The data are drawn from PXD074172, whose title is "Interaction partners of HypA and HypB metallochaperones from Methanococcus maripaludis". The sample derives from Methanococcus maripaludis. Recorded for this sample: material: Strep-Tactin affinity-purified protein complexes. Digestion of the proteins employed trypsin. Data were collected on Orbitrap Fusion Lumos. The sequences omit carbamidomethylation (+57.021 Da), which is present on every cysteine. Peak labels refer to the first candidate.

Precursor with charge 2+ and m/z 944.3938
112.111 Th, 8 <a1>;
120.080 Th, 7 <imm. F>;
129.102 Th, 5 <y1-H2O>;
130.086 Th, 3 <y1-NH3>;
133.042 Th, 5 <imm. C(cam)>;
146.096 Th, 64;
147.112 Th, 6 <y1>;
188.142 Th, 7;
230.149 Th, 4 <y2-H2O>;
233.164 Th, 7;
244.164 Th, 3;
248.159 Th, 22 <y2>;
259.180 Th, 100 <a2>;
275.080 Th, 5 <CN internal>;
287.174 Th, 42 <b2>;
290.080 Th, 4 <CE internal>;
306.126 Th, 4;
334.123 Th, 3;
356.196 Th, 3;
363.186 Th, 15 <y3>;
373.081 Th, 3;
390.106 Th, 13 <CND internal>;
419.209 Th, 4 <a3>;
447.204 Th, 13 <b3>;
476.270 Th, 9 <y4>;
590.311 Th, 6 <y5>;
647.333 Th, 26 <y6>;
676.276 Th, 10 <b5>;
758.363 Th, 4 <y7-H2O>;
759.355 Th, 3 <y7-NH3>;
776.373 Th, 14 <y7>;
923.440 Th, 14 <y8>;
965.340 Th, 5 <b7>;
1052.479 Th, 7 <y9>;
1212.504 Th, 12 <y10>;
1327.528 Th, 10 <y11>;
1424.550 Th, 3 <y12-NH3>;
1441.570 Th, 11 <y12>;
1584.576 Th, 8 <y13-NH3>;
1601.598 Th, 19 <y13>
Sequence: (+26.02)-IFCNDCEFEGNLDTK - more likely than not, 80% / other - less likely, 20%
Measured neutral mass: 1886.773 Da